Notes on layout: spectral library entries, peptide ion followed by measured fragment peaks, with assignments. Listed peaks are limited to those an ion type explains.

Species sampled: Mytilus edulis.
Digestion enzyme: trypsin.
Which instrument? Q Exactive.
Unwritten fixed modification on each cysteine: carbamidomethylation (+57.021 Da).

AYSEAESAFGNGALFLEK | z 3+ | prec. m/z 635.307
<pre>
(136.075 100) imm Y
(147.112 17) y1
(201.085 16) internal EA
(207.112 58) a2
(217.081 23) internal SE
(233.163 13) internal LF-CO
(235.107 17) b2
(258.144 23) y2-H2O
(261.158 13) internal LF
(270.108 22) internal SEA-H2O
(276.154 20) y2
(288.117 22) internal SEA
(389.241 20) y3
(536.305 43) y4
(649.389 30) y5
(760.419 17) y7-NH3
(777.451 29) y7
(782.890 12) y15-H2O++
(891.487 13) y8
(931.484 19) y9-NH3
(948.510 46) y9
</pre>
P(correct): 0.99